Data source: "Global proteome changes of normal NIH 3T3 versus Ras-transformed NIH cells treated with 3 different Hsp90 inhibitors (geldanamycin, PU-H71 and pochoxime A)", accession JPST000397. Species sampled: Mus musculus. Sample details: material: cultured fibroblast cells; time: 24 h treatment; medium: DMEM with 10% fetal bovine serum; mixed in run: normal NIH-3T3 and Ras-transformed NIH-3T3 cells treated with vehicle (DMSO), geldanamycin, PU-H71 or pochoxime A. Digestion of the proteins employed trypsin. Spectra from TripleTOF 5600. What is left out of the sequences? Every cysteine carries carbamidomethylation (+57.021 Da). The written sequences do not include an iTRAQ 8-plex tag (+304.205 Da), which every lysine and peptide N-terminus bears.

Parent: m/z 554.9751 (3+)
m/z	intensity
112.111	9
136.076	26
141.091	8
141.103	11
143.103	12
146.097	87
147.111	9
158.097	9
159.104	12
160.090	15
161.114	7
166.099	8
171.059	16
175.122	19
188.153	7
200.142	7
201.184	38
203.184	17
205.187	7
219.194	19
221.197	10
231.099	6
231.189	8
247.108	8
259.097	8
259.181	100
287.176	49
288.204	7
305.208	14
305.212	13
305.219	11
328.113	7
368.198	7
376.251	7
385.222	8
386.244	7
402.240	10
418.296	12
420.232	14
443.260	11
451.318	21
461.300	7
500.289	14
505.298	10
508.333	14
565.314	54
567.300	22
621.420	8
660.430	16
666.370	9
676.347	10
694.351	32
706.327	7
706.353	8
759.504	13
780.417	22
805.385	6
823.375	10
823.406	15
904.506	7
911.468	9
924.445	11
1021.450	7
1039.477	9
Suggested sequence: DFVNMMLGK
Assignment confidence: 90%
Other possibilities: none close
Matched intensity: 13%
Cleavages seen: 8 of 8
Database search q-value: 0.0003
Taxon: Mus musculus
Measured neutral mass: 1661.903 Da
Order not shown by the fragments: none
Peak identities: 305.208 [cleaved tag], 420.232 [b1], 451.318 [y1], 508.333 [y2], 567.300 [b2], 621.420 [y3], 666.370 [b3], 780.417 [b4], 911.468 [b5]